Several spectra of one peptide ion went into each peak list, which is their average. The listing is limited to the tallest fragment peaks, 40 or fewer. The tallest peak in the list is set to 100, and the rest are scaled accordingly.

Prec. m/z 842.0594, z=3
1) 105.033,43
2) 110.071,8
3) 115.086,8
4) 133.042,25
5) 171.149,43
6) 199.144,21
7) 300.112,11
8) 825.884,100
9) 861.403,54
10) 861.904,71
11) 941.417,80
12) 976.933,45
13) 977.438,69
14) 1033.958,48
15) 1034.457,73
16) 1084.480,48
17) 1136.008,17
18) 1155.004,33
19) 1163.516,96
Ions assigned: y15²⁺ 825.88 | y22²⁺ 1163.52 | y17²⁺ 941.42 | y19²⁺ M+1 1034.46 | y16²⁺ M+1 861.90 | y18²⁺ M+1 977.44 | y16²⁺ 861.40 | y19²⁺ 1033.96 | y20²⁺ 1084.48 | y18²⁺ 976.93 | a2 171.15 | y22-NH3²⁺ 1155.00 | Imm-C(cam) 133.04 | b2 199.14
Proposed peptide: VVGTTNAC(+57.02)APSARVGVC(+57.02)GGSC(+57.02)KRC(+57.02) - 0.90
Modified residues: carbamidomethylation on C8, carbamidomethylation on C17, carbamidomethylation on C21 and carbamidomethylation on C24; Formula: C98H170N36O34S4; Calculated monoisotopic mass: 2523.1563 Da; Explained intensity: 90%; Backbone bonds with an ion: 7 of 23; Protein: Keratin, type II cuticular Hb6 (KRT86, O43790); Taxon: Homo sapiens; Residues whose order the peaks leave open: G3-T4, P10-C24

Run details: Material from Homo sapiens was analysed. The fragments were produced by HCD.